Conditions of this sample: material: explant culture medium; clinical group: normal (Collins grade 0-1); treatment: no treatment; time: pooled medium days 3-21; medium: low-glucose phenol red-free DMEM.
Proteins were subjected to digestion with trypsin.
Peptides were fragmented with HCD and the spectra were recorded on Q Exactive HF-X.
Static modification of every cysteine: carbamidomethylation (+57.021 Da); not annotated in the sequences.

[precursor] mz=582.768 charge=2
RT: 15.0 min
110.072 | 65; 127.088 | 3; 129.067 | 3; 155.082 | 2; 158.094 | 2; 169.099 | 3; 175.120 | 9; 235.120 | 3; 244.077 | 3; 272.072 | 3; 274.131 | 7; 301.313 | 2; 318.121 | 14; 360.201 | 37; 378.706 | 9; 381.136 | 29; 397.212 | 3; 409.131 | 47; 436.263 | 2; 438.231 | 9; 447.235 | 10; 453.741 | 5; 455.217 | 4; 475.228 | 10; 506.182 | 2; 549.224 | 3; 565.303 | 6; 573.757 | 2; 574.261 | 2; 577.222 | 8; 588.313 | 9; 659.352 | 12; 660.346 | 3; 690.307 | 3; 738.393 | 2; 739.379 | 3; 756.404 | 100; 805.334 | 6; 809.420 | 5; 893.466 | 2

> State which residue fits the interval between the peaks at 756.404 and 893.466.
A residue mass of 137.059, that of histidine (H), matches the observed gap of 137.062.

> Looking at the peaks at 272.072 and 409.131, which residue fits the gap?
Gap: 137.059 | Match: histidine (H) | Residue mass: 137.059

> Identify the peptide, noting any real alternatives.
(-17.03)-QCHPALDGQR
How sure: very high, 99%

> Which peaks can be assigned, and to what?
110.07: Imm-H | 158.09: y1-NH3 | 169.10: int PA | 175.12: y1 | 235.12: int HP | 244.08: a2 | 272.07: b2 | 360.20: y3 | 378.71: y7^2 | 381.14: a3 | 397.21: int PALD | 409.13: b3 | 438.23: y8-H2O^2 | 447.24: y8^2 | 475.23: y4 | 506.18: b4 | 549.22: a5 | 573.76: parent-H2O^2 | 574.26: parent-H2O^2 13C | 577.22: b5 | 588.31: y5 | 659.35: y6 | 690.31: b6 | 738.39: y7-H2O | 739.38: y7-NH3 | 756.40: y7 | 805.33: b7 | 893.47: y8

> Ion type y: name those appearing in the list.
y1, y3, y4, y5, y6, y7 and y8.

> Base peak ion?
Peak at m/z 756.404, assigned y7: the last 7 residues (PALDGQR), charge 1+.

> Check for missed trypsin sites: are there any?
None were missed.

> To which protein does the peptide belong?
Insulin-like growth factor-binding protein 4 (IGFBP4, P22692), residues 214 to 223.